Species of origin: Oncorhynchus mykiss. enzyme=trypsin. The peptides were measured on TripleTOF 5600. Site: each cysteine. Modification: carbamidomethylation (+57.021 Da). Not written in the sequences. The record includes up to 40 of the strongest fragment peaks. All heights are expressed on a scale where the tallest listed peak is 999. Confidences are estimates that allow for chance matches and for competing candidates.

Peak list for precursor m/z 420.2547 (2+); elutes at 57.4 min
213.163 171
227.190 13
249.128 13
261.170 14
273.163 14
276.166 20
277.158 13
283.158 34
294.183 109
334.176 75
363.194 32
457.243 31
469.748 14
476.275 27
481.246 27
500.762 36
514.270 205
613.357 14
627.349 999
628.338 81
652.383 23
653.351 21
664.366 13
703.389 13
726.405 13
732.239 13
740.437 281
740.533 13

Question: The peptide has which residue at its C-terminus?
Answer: K (lysine).

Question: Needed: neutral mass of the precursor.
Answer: With 1.00728 as the proton mass, (m/z − 1.00728) × 2 = 838.495 Da.

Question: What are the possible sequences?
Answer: VLLGYFK
Assignment confidence: 99%
Other possibilities: none found

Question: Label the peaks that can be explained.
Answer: 294.18 -> y(2) | 457.24 -> y(3) | 514.27 -> y(4) | 627.35 -> y(5) | 740.44 -> y(6) | 213.16 -> b(2) | 277.16 -> y(2)-NH3 | 334.18 -> int. LGY | 481.25 -> int. LGYF

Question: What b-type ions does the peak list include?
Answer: b2.

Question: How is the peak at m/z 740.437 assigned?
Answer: At m/z 740.437 the ion is y(6), which denotes the last 6 residues (LLGYFK), charge 1+.

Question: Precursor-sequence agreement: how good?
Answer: That is an error of -0.5 ppm, since the calculated m/z is 420.2549.

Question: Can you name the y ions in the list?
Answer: y2, y3, y4, y5 and y6.